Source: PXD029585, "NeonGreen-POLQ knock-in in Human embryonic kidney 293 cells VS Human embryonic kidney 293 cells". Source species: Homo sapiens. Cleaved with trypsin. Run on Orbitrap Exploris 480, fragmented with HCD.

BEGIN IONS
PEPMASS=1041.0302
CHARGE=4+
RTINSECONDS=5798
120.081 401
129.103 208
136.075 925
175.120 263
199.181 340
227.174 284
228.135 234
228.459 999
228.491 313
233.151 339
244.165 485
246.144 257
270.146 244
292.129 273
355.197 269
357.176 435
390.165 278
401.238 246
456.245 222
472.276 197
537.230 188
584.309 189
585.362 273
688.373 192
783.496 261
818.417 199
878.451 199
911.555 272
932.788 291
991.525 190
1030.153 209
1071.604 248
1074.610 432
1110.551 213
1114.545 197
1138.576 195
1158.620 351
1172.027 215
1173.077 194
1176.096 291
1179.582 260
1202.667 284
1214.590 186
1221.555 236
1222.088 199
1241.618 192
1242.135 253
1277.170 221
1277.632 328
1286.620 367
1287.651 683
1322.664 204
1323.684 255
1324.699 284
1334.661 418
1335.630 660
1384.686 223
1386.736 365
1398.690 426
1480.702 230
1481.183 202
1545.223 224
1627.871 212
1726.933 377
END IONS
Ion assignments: F immonium (120.08) | y1-H2O (129.10) | Y immonium (136.08) | a2 (199.18) | b2 (227.17) | y2 (244.17) | y3-H2O (355.20) | y4 (472.28) | y5 (585.36) | y7 (783.50) | y8 (911.56) | b23^3 (932.79) | y9 (1074.61) | b19^2 (1176.10) | y10 (1202.67) | b20^2 (1241.62) | b22^2 (1334.66) | b23^2 (1398.69)
Putative IDs:
1. ILVLDDTNHERERLEQLFEMADQYQYQVVLVEPK (90%)
PTMs: none
Molecular formula: C185H290N48O59S
Error: +0.7 ppm
Matched intensity: 32%
Bond coverage: 12 of 33
From protein: 2',3'-cyclic-nucleotide 3'-phosphodiesterase (CNP, P09543)
Location: 118-151
Species: Homo sapiens
Precursor neutral mass: 4160.092 Da